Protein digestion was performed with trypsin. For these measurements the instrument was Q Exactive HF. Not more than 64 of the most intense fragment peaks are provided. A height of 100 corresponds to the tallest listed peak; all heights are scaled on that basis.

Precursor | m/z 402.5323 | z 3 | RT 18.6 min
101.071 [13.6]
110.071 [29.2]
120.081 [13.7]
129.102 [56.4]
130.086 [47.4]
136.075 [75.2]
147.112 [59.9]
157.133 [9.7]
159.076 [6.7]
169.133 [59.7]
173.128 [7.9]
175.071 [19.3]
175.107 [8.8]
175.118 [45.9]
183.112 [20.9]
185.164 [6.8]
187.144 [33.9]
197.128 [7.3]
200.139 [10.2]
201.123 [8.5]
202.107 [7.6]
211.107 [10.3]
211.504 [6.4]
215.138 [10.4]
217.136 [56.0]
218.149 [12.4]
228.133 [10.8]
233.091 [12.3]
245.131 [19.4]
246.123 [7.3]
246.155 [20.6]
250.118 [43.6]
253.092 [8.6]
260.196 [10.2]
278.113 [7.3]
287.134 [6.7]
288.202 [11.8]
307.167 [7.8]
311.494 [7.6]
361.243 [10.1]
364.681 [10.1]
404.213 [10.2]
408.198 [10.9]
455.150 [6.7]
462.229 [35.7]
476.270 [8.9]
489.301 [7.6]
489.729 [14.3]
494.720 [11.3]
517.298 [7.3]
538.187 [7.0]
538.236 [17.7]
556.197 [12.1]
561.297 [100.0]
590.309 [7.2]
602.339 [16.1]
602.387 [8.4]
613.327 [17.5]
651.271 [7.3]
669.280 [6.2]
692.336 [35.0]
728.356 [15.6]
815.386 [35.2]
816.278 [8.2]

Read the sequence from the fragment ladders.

A neutral mass of 1204.575 Da follows from the precursor at m/z 402.5323 with charge 3+.

y ladder (C-terminus first), start = water + proton (19.018):
y1 147.112: +128.094 = K
y2 260.196: +113.084 = L/I
y3 361.243: +101.047 = T
y4 476.270: +115.027 = D
y5 613.327: +137.057 = H
y6 728.356: +115.029 = D
y7 815.386: +87.030 = S
From the end of the y ladder to the whole peptide (MH+): 390.20 = a gap that this step does not resolve

These steps get as far as <390.20>SDHDTLK, leaving the gaps open. I and L are not distinguished.

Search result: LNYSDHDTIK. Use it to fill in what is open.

390.20 Da is LNY, whose residues add up to 390.190.
The whole peptide comes to 1204.572 Da, against 1204.575 measured.

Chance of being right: 0.99
Peak identities: {"110.071": "Imm-H", "129.102": "y1-H2O+", "130.086": "y1-NH3+", "136.075": "Imm-Y", "147.112": "y1+", "200.139": "a2+", "211.107": "b2-NH3+", "228.133": "b2+", "260.196": "y2+", "307.167": "y5++", "361.243": "y3+", "364.681": "y6++", "408.198": "y7++", "455.150": "internal SDHD", "476.270": "y4+", "489.729": "y8++", "538.236": "y9-NH3++", "613.327": "y5+", "728.356": "y6+", "815.386": "y7+"}